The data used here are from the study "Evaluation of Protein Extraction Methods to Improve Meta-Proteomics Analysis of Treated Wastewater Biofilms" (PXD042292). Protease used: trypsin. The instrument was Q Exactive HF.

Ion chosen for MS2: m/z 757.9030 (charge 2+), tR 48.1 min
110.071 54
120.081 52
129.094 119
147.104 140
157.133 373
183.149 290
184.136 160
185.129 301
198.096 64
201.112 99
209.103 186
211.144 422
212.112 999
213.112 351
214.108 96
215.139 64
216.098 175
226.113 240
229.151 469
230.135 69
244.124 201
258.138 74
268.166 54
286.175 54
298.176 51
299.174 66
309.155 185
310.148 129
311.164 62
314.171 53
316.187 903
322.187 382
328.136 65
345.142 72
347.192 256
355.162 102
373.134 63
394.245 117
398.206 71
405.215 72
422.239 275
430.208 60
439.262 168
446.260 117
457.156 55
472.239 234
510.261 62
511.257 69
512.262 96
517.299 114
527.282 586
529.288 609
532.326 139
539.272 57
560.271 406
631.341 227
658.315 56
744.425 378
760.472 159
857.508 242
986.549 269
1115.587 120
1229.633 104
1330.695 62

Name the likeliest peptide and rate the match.
ALTNEEILNAVAEK (probable, 90%)

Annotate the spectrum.
157.13 a2; 185.13 b2; 268.17 b3-H2O; 286.18 b3; 345.14 TNE internal; 347.19 y3; 373.13 NEE internal; 446.26 y4; 511.26 b5-H2O; 517.30 y5; 631.34 y6; 744.43 y7; 857.51 y8; 986.55 y9; 1115.59 y10; 1229.63 y11; 1330.70 y12

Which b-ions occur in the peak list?
b2 and b3.

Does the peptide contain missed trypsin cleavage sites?
None were missed.

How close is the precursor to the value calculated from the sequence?
The error is -4.8 ppm, given a calculated m/z of 757.9067.

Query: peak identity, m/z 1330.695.
m/z 1330.695 is due to y12, that is, the last 12 residues (TNEEILNAVAEK), charge 1+.